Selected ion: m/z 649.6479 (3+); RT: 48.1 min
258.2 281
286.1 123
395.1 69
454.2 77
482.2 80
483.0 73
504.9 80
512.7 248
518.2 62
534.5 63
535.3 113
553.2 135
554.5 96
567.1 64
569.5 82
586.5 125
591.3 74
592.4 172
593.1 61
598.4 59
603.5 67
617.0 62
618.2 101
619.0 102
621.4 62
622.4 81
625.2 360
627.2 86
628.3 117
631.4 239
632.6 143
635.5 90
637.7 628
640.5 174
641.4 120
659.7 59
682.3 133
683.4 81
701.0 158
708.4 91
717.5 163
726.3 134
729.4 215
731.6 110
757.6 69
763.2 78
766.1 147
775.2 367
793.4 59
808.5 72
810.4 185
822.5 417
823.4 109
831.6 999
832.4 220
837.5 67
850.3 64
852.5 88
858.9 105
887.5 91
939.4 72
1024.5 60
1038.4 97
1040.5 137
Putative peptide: [+57.0215]-DIIDKQHTEQEASYGR
ID confidence: tentative, 50%
Next best: D[+57.0215]IIDKQHTEQEASYGR - doubtful, 35%; something unlisted - doubtful, 15%
Localization is not certain.
Protein: Unconventional myosin-Id (MYO1D, F1PRN2); Precursor neutral mass: 1945.922 Da
Ion assignments for the first candidate: 258.2 is a2 | 286.1 is b2 | 395.1 is y3 | 454.2 is b7²⁺ | 482.2 is y4 | 504.9 is b8²⁺ | 535.3 is y5-H2O | 553.2 is y5 | 569.5 is b9²⁺ | 682.3 is y6 | 717.5 is y12²⁺ | 775.2 is y13²⁺ | 793.4 is y7-NH3 | 810.4 is y7 | 822.5 is y14-H2O²⁺ | 831.6 is y14²⁺ | 858.9 is b14²⁺ | 939.4 is y8 | 1040.5 is y9

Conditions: The sample was obtained from Canis lupus familiaris. Recorded for this sample: strain: MDCK; material: extracellular vesicles from conditioned medium; medium: MEM with 5% exosome-depleted FBS; extract: ultracentrifugation pellet, tryptic digest. The proteins were cleaved with trypsin. Measurements were performed with LTQ Orbitrap Elite as the instrument. The fragment scans are low resolution (about ±0.5 m/z).